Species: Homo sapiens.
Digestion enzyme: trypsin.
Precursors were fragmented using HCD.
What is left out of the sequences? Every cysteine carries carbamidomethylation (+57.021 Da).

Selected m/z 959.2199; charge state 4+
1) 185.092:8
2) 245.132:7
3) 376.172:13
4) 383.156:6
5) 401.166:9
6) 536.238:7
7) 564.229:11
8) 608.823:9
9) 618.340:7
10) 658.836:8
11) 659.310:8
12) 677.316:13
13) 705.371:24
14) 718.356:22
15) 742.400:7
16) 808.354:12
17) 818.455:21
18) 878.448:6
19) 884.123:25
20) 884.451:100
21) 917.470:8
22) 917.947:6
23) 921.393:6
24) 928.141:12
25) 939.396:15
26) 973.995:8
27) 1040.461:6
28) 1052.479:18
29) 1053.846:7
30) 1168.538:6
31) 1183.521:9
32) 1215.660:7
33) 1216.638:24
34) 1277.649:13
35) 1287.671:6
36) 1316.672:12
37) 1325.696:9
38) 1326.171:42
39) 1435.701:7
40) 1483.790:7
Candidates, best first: {"SPSEYLMMLMPPSQEEEKDKPVAPSN[Deamidated]VLSMAQLR": "probable, 90%"}
Formula: C165H269N41O55S4
Theoretical neutral mass: 3832.8396 Da
Mass error: +2.9 ppm
Explained intensity: 73%
Source protein: DNA-directed RNA polymerase III subunit RPC5 (POLR3E, Q9NVU0)
Stretches of unproven order: S1-P2, S3-E4, P12-K20, P21-V22, P24-V27, M30-R34
Ions assigned:
185.092 → b2
245.132 → internal LM
376.172 → internal LMM
383.156 → b4-H2O
401.166 → b4
536.238 → a5
564.229 → b5
608.823 → y11^2
618.340 → y5
659.310 → b6-H2O
677.316 → b6
705.371 → y6
742.400 → y14^2
808.354 → b7
818.455 → y7
884.451 → y24^3
921.393 → b8-H2O
939.396 → b8
1052.479 → b9
1183.521 → b10
1216.638 → y11
1277.649 → y23^2
1287.671 → y12
1326.171 → y24^2
1483.790 → y14